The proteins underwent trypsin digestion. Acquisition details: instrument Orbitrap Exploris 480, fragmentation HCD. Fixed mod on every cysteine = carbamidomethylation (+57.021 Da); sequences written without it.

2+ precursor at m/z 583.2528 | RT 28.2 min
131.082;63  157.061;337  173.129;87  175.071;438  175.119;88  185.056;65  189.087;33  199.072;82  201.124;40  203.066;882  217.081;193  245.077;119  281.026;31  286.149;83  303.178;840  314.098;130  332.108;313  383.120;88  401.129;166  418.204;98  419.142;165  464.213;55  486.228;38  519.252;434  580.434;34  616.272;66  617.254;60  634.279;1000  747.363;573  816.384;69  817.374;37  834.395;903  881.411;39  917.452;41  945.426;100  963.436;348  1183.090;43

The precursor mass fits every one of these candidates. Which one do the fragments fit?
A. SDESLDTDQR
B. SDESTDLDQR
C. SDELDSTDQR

Candidate A. Looking at matched b and y ions, we get 11 for A, 9 for B and 8 for C.

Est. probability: 99%
Explained peaks:
173.129 → internal SL-CO
175.071 → a2
175.119 → y1
185.056 → b2-H2O
189.087 → internal ES-CO
199.072 → internal ES-H2O
201.124 → internal SL
203.066 → b2
217.081 → internal ES
245.077 → internal DE
286.149 → y2-NH3
303.178 → y2
314.098 → b3-H2O
332.108 → b3
401.129 → b4-H2O
418.204 → y3
419.142 → b4
519.252 → y4
616.272 → y5-H2O
617.254 → y5-NH3
634.279 → y5
747.363 → y6
816.384 → y7-H2O
817.374 → y7-NH3
834.395 → y7
945.426 → y8-H2O
963.436 → y8